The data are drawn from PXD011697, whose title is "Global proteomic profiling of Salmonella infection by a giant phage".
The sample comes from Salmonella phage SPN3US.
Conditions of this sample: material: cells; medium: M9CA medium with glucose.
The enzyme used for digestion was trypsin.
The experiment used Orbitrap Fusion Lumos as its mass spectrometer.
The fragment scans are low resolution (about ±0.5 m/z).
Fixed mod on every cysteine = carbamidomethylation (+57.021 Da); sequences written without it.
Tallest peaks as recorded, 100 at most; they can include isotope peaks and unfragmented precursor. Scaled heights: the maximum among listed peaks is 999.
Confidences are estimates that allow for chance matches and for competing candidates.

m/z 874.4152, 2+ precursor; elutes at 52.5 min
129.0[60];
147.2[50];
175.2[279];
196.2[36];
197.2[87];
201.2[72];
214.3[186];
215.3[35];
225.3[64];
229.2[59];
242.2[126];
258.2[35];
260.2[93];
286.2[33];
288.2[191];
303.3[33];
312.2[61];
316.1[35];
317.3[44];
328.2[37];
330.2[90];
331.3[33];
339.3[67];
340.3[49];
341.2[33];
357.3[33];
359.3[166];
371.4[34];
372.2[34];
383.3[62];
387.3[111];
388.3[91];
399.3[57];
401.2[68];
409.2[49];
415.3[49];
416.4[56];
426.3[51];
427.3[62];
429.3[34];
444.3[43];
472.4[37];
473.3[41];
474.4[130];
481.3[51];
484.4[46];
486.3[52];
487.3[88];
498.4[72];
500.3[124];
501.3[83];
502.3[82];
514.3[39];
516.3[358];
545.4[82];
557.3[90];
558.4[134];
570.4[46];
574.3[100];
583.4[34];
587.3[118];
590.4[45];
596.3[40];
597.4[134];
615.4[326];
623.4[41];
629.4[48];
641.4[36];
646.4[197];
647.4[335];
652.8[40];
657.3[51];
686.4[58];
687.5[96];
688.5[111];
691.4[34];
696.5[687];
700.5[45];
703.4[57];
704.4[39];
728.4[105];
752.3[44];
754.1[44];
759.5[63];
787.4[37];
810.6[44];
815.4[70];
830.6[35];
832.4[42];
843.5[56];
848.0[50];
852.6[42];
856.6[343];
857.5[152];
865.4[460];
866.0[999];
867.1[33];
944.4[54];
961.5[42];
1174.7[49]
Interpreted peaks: [(175.2, "y1"), (214.3, "a2"), (225.3, "b2-NH3"), (242.2, "b2"), (339.3, "b3-H2O"), (357.3, "b3"), (426.3, "b4-H2O"), (427.3, "b4-NH3"), (444.3, "b4"), (500.3, "y3-NH3"), (557.3, "b5"), (574.3, "y4"), (587.3, "y9-H2O 2+"), (641.4, "b6-NH3"), (686.4, "y5-NH3"), (687.5, "y11-H2O 2+"), (696.5, "y11 2+"), (703.4, "y5"), (787.4, "b7"), (832.4, "y6"), (865.4, "precursor-H2O 2+"), (944.4, "y7-NH3"), (961.5, "y7")]
Possible sequences:
#1 QIDSLTEEEEGWRR (very strong)
Calculated mass: 1746.8173 Da
Measured neutral mass: 1746.816 Da